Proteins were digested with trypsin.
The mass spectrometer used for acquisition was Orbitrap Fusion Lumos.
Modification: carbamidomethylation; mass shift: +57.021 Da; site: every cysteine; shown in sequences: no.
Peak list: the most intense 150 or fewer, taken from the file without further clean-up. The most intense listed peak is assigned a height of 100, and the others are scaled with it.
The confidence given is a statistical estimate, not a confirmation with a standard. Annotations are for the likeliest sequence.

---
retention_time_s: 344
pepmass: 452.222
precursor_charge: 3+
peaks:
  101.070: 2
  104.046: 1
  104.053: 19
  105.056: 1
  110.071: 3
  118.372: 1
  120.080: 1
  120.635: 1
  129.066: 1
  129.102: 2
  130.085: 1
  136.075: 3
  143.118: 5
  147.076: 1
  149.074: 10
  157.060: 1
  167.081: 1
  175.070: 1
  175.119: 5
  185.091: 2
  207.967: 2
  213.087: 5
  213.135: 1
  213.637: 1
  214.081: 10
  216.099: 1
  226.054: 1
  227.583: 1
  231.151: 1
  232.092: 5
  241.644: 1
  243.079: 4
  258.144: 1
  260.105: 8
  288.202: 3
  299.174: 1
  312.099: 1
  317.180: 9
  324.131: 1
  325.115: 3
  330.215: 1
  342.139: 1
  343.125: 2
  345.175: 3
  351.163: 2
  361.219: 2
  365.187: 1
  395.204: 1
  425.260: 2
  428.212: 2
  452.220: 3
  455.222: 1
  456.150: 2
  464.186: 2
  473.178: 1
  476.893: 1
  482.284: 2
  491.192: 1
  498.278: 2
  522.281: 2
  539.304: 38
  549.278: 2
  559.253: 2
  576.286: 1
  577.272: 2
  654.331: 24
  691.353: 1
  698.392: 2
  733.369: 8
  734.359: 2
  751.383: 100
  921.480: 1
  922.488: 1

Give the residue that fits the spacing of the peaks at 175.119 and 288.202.
They sit 113.083 apart, and that matches leucine or isoleucine (L/I) (residue mass 113.084).

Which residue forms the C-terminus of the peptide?
That is arginine (R).

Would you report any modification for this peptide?
The answer is no.

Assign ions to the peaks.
[(101.070, "imm Q"), (104.053, "imm M"), (105.056, "imm M+i"), (110.071, "imm H"), (147.076, "internal SS-CO"), (157.060, "internal SS-H2O"), (175.070, "internal SS"), (175.119, "y1"), (185.091, "internal PD-CO"), (213.087, "internal PD"), (213.135, "y3^2"), (214.081, "internal SSG-H2O"), (216.099, "internal QS"), (232.092, "internal SSG"), (241.644, "y4^2"), (243.079, "b2-NH3"), (258.144, "internal SGI"), (260.105, "b2"), (288.202, "y2"), (345.175, "internal SSGI"), (425.260, "y3"), (452.220, "prec^3"), (464.186, "internal PDGGH"), (473.178, "b5-H2O"), (482.284, "y4"), (491.192, "b5"), (522.281, "y5-NH3"), (539.304, "y5"), (577.272, "internal PDGGHI"), (654.331, "y6"), (733.369, "y7-H2O"), (734.359, "y7-NH3"), (751.383, "y7"), (921.480, "y9"), (922.488, "y9+i")]

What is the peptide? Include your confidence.
MQSSGIPDGGHIR (prob. 0.99)

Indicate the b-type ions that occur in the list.
b2 and b5.

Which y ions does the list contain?
y1, y2, y3, y4, y5, y6, y7 and y9.

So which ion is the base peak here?
The peak at m/z 751.383 is y7: the last 7 residues (PDGGHIR), charge 1+.

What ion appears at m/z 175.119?
Ion y1 is the peak at m/z 175.119: the last residue (R), charge 1+.